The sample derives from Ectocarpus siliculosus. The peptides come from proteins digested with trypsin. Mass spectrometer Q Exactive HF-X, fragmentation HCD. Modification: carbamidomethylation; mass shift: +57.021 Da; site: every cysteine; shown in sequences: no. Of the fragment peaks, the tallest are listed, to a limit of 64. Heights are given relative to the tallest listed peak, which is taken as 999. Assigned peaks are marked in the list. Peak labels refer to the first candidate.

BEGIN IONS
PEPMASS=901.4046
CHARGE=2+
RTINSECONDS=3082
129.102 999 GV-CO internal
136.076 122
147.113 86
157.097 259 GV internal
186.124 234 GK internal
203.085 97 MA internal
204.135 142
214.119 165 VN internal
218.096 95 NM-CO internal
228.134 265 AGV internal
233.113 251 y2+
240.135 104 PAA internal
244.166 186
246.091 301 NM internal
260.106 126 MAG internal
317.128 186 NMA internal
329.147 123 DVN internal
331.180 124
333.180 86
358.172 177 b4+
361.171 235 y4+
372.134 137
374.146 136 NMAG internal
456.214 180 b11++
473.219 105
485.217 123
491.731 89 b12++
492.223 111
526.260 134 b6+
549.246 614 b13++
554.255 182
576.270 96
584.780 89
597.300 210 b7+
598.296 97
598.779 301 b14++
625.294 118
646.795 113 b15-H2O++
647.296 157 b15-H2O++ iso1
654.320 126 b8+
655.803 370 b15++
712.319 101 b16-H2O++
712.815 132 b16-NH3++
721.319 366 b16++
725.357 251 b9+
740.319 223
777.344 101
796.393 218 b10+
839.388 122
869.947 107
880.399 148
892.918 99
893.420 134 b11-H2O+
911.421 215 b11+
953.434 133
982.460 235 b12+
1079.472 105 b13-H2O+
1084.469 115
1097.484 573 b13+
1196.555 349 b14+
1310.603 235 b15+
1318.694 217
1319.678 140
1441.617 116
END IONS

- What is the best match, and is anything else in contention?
  N(deam)GGKPAAGAADADVNMAGVD [95%]

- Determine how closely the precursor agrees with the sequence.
  The calculated m/z equals 901.4047; accordingly, the error equals -0.1 ppm.